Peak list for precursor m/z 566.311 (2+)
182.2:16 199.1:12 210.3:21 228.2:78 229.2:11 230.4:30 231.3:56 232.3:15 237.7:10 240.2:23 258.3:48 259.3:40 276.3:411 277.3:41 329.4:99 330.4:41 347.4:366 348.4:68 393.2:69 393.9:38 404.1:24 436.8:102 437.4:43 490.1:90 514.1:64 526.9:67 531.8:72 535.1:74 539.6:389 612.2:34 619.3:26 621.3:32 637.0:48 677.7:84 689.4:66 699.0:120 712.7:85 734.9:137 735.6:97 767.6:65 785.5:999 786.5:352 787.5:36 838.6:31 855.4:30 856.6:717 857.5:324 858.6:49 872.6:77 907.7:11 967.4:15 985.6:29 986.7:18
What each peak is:
785.5 y(8)
856.6 y(9)
276.3 b(2)
347.4 b(3)
786.5 y(8) iso1
329.4 b(3)-H2O
767.6 y(8)-H2O
838.6 y(9)-H2O
985.6 b(10)
986.7 b(10) iso1
Leading candidate: FKAPPTGASQK
Confidence in the match: 99%
Close rivals: none found
PTMs: none
Bond coverage: 3 of 10
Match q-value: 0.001
Taxon: Mus musculus
Measured neutral mass: 1130.607 Da
Residues whose order the peaks leave open: F1-K2, P4-Q10

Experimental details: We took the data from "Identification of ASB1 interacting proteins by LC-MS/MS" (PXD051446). The origin of the sample is Mus musculus. Protease used: trypsin. The spectra were recorded on LTQ Orbitrap Velos. Low-resolution MS/MS; allow 0.5 m/z on fragment masses.